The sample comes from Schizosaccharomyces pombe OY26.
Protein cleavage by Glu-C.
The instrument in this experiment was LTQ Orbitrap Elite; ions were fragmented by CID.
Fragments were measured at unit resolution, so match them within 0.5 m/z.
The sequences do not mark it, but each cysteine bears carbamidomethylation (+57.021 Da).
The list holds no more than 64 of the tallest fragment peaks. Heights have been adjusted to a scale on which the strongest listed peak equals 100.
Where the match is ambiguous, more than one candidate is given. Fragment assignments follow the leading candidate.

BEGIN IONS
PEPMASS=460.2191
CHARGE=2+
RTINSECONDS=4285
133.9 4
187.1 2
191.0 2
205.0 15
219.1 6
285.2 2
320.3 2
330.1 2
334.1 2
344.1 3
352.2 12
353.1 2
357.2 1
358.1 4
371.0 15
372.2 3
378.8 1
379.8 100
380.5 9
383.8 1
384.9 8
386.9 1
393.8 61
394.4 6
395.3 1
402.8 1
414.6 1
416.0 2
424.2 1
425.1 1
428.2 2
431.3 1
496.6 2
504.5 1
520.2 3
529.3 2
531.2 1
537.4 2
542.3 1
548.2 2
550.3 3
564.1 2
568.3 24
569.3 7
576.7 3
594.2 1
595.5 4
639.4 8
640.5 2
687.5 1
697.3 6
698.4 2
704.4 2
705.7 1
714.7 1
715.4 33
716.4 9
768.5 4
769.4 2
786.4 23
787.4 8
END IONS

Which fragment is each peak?
- 133.9: y1
- 205.0: y2
- 352.2: y3
- 372.2: b3
- 568.3: b5
- 715.4: b6
- 786.4: b7
- 393.8: b7(2+)
- 550.3: b5-18
- 697.3: b6-18
- 768.5: b7-18
- 384.9: b7-18(2+)
- 344.1: a3
- 353.1: y3 isotope
- 569.3: b5 isotope
- 698.4: b6-18 isotope
- 716.4: b6 isotope
- 769.4: b7-18 isotope
- 787.4: b7 isotope

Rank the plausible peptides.
FHSPVFAD (confidence 0.99)